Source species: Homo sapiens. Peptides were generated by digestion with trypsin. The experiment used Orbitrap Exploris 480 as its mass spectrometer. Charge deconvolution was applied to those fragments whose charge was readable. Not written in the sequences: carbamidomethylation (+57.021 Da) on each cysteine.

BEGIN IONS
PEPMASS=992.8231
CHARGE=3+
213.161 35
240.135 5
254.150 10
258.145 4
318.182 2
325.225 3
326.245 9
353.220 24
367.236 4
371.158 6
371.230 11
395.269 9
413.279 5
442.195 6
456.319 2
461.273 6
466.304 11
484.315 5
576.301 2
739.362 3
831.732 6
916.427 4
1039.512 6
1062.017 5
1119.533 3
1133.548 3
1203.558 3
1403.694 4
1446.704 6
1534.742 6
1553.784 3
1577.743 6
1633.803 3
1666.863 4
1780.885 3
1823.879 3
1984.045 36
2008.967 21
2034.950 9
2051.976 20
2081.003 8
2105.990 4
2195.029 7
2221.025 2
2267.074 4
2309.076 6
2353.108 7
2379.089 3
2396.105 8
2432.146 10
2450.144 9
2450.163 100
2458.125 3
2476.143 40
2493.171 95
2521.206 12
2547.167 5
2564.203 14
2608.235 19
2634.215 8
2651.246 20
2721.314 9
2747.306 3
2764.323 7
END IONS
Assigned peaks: 461.273 is y4, 576.301 is y5, 739.362 is y6, 1039.512 is y8, 1446.704 is y12, 1577.743 is y13, 1823.879 is y15, 2051.976 is y17, 1062.017 is y18^2, 1119.533 is y19^2, 2309.076 is y20, 2396.105 is y21, 2493.171 is y22, 2564.203 is y23, 2651.246 is y24, 2764.323 is y25, 213.161 is b2, 326.245 is b3, 413.279 is b4, 484.315 is b5, 2034.950 is y17-NH3, 2105.990 is y18-NH3, 2221.025 is y19-NH3, 2379.089 is y21-NH3, 2476.143 is y22-NH3, 2547.167 is y23-NH3, 2634.215 is y24-NH3, 2747.306 is y25-NH3, 395.269 is b4-H2O, 466.304 is b5-H2O, 456.319 is a5, 371.158 is int(PSAD), 442.195 is int(PSADA)
Candidate: VIISAPSADAPMFVMGVNHEK[+43.0058]YDNSLK 90%
Precursor error: -1.6 ppm
Cleavages seen: 16 of 26
From protein: Glyceraldehyde-3-phosphate dehydrogenase (GAPDH, P04406)
Precursor neutral mass: 2975.447 Da
Stretches of unproven order: V1-I2, P11-M12, F13-V14, G16-H19, E20-K21, N24-K27